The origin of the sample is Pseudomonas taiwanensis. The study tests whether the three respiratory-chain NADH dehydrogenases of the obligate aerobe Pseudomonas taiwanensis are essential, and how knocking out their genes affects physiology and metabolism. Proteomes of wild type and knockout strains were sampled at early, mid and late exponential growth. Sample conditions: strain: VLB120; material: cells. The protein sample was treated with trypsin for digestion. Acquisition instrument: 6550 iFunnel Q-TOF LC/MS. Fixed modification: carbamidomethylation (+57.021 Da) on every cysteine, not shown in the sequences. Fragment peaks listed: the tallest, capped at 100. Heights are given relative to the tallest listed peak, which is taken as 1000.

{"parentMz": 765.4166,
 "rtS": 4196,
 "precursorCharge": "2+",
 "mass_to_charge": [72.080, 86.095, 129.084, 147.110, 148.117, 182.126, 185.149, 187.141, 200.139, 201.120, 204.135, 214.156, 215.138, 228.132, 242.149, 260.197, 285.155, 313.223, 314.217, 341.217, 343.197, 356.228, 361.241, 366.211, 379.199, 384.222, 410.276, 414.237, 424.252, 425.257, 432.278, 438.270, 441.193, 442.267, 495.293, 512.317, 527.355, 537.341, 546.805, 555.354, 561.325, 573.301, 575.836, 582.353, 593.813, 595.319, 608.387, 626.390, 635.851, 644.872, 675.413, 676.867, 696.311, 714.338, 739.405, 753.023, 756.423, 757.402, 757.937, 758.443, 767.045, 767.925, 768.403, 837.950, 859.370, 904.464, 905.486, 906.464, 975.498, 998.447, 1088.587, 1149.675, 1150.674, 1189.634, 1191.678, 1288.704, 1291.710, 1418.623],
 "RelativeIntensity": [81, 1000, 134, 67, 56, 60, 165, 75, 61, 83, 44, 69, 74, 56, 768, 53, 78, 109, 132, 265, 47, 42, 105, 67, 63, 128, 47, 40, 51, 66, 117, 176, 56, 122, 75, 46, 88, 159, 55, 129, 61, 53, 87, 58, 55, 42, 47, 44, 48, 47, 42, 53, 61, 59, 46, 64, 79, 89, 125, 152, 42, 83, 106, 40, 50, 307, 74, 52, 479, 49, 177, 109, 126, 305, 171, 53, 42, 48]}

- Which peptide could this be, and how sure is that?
  GAIVTLADDIEATLK
Reliability: 0.99

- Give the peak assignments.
  imm(V) = 72.080 | imm(L/I) = 86.095 | y1 = 147.110 | a3 = 214.156 | int TL = 215.138 | b3 = 242.149 | y2 = 260.197 | a4 = 313.223 | b4 = 341.217 | y3 = 361.241 | b5-H2O = 424.252 | y4 = 432.278 | b5 = 442.267 | a6 = 527.355 | b6-H2O = 537.341 | b6 = 555.354 | y5 = 561.325 | y11 2+ = 595.319 | b7-H2O = 608.387 | b7 = 626.390 | y12-H2O 2+ = 635.851 | prec-H2O 2+ = 756.423 | y8 = 904.464 | y9 = 975.498 | y10 = 1088.587 | y11 = 1189.634 | y12 = 1288.704

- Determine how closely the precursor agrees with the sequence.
  The m/z calculates to 765.4247, so the error is -10.6 ppm.

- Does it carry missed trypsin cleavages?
  It has none.

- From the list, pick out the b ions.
  b3, b4, b5, b6 and b7.